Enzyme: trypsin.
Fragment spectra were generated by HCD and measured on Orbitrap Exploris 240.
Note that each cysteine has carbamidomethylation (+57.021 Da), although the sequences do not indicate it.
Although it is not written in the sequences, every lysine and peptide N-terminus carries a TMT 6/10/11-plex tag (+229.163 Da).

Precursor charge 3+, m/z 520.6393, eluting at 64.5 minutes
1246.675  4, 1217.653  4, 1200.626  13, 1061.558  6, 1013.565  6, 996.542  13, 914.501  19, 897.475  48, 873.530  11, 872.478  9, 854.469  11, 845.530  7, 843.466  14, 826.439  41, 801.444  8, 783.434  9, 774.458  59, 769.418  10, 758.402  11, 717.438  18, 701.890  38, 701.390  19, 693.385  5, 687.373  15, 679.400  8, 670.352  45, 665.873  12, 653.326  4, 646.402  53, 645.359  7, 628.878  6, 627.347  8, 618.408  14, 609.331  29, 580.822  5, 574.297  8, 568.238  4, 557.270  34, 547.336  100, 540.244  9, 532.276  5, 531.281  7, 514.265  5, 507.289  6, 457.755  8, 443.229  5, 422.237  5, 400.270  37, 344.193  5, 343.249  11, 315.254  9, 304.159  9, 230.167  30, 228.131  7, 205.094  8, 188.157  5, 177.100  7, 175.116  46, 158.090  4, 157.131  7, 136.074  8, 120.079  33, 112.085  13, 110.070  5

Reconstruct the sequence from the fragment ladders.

The neutral mass is 1558.896 Da for the 3+ precursor at m/z 520.6393.

Reading the y ions from the C-terminus, with water plus a proton (19.018) as the start:
y1 175.116: +156.098 = R
y2 304.159: +129.043 = E
y4 574.297: +270.138 = a gap consistent with N + R
y5 687.373: +113.076 = L/I
y? 843.466: +156.093 = a gap consistent with R, or G + V
y? 914.501: +71.035 = A
y? 1013.565: +99.064 = V
y? 1217.653: +204.088 = a gap consistent with F + G
Subtracting the last y ion from MH+: 342.25 = L/I with the terminal +229.16

Take a proton (1.007) as the start and read the b series from the N-terminus:
b1 343.249: +342.242 = L/I with the terminal +229.16
b2 400.270: +57.021 = G
b3 547.336: +147.066 = F
b4 646.402: +99.066 = V
b5 717.438: +71.036 = A
b6 774.458: +57.020 = G
b7 873.530: +99.072 = V

The steps fix LGFVAGVL[270.138]ER, where a mass stands for residues that they leave open. Leu and Ile weigh the same, so both are written L.

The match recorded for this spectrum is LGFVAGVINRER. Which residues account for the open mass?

270.138: NR, 270.144 by calculation
The whole peptide comes to 1558.915 Da, against 1558.896 measured.

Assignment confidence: 0.99
Interpreted peaks: 175.116 -> y1; 304.159 -> y2; 574.297 -> y4; 687.373 -> y5; 344.193 -> y5++; 843.466 -> y7; 422.237 -> y7++; 914.501 -> y8; 457.755 -> y8++; 1013.565 -> y9; 507.289 -> y9++; 580.822 -> y10++; 1217.653 -> y11; 609.331 -> y11++; 343.249 -> b1; 400.270 -> b2; 547.336 -> b3; 646.402 -> b4; 717.438 -> b5; 774.458 -> b6; 873.530 -> b7; 628.878 -> b10++; 158.090 -> y1-NH3; 443.229 -> y3-NH3; 557.270 -> y4-NH3; 670.352 -> y5-NH3; 769.418 -> y6-NH3; 826.439 -> y7-NH3; 897.475 -> y8-NH3; 996.542 -> y9-NH3; 1200.626 -> y11-NH3; 315.254 -> a1; 618.408 -> a4; 845.530 -> a7; 177.100 -> internal GF-CO; 205.094 -> internal GF; 228.131 -> internal IN; 112.085 -> imm R-NH3; 120.079 -> imm F; 230.167 -> cleaved tag